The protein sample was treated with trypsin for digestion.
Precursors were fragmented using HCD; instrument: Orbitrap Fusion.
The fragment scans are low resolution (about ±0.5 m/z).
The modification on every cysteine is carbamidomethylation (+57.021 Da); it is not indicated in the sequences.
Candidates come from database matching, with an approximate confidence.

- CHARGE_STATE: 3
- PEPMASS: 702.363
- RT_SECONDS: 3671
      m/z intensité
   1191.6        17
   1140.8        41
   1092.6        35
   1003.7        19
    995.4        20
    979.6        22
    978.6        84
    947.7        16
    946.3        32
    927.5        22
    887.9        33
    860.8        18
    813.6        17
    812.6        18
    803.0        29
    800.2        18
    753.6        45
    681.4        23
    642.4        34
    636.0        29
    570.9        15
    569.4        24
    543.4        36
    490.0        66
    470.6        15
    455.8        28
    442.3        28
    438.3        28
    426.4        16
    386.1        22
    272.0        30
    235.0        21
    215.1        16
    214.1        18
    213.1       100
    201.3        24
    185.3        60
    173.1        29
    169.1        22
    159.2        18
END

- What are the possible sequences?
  {"VDATNVIDHPACAVVTPIGR": "secure"}

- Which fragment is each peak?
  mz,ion
173.1,y3^2
442.3,y4
543.4,y5
570.9,y11^2
642.4,y6
753.6,y14^2
803.0,y15^2
812.6,y8
946.3,y18^2
1003.7,y19^2
1140.8,y11

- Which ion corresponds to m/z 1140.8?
  The peak at m/z 1140.8 belongs to y11, i.e. the last 11 residues (PACAVVTPIGR), charge 1+.

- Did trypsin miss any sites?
  No missed cleavages.

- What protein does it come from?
  tetrahydrofolate synthase (BK022_18030, A0A1S1P3F1), residues 149 to 168; number of other genes with the same peptide: 1.